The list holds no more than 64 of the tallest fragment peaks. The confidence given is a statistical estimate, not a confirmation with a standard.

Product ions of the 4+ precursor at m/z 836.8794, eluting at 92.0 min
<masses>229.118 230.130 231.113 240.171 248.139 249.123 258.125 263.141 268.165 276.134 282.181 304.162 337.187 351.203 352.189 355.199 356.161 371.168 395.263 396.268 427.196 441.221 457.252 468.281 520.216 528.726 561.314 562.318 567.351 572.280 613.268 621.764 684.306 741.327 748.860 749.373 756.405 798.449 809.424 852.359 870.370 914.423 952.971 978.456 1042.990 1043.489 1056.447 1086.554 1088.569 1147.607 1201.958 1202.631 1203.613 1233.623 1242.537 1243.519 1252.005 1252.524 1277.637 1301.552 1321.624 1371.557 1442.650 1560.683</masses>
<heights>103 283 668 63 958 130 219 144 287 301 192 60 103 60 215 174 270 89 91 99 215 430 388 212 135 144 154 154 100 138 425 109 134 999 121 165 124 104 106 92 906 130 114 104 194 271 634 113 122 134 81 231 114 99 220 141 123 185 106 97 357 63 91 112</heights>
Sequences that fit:
* QFPAVSLVTTGTHDTDTMAEWWEGAGDHER (confidence 90%)
Chemical formula: C145H210N40O50S
Theoretical neutral mass: 3343.4840 Da
Precursor mass error: +1.3 ppm
Cleavages seen: 13 of 29
Order taken from the database: Q1-F2, P3-L7, T9-T12, H13-A19, G26-D27, E29-R30
Fragment annotation:
| m/z | ion |
|---|---|
| 248.139 | a(2) |
| 258.125 | b(2)-H2O |
| 268.165 | int. PAV |
| 276.134 | b(2) |
| 304.162 | y(2) |
| 355.199 | int. PAVS |
| 356.161 | b(3)-NH3 |
| 371.168 | y(7)(2+) |
| 427.196 | b(4)-NH3 |
| 441.221 | y(3) |
| 468.281 | int. PAVSL |
| 520.216 | y(9)-NH3(2+) |
| 528.726 | y(9)(2+) |
| 567.351 | int. PAVSLV |
| 613.268 | y(5) |
| 621.764 | y(10)(2+) |
| 684.306 | y(6) |
| 741.327 | y(7) |
| 852.359 | y(8)-H2O |
| 870.370 | y(8) |
| 978.456 | b(19)-H2O(2+) |
| 1042.990 | b(20)-H2O(2+) |
| 1043.489 | b(20)-NH3(2+) |
| 1056.447 | y(9) |
| 1202.631 | b(12) |
| 1242.537 | y(10) |
| 1243.519 | y(22)-NH3(2+) |
| 1252.005 | y(22)(2+) |
| 1301.552 | y(23)(2+) |
| 1371.557 | y(11) |
| 1442.650 | y(26)-NH3(2+) |

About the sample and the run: Taxonomy: Myxococcus xanthus DK 1622. Protease for the digest: trypsin. For these measurements the instrument was Q Exactive.